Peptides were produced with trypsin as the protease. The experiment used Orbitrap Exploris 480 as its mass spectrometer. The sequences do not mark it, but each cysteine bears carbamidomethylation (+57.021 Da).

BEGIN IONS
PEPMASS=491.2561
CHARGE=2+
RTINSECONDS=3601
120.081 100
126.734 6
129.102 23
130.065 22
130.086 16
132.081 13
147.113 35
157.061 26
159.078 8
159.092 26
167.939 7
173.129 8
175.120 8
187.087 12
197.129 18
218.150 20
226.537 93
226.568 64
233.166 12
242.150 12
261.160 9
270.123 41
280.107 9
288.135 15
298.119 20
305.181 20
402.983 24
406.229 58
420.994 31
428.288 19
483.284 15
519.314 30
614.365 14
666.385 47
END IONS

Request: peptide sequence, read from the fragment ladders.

The 2+ precursor ion, m/z 491.2561, has neutral mass 980.498 Da.

y ladder, starting at 19.018 for water plus a proton, read from the C-terminus:
y1 147.113: +128.095 = K
y2 218.150: +71.037 = A
y3 305.181: +87.031 = S
y4 406.229: +101.048 = T
y5 519.314: +113.085 = L/I
y6 666.385: +147.071 = F
Between the last y ion and the whole peptide (MH+): 315.12 = a gap consistent with E + W

What the steps support is <gap 315.12>FLTSAK; they leave the rest open. L is written for L/I.

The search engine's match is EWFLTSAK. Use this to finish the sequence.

The gap of 315.12 is EW, calculated 315.122.
Calculated mass 980.497 Da; observed 980.498 Da.

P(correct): 99%
Peaks accounted for:
- immonium F, 120.081
- y1-H2O, 129.102
- y1-NH3, 130.086
- y1, 147.113
- internal SA, 159.078
- immonium W, 159.092
- y2, 218.150
- internal FL-CO, 233.166
- internal FL, 261.160
- a2, 288.135
- b2-H2O, 298.119
- y3, 305.181
- y4, 406.229
- y5, 519.314
- y6, 666.385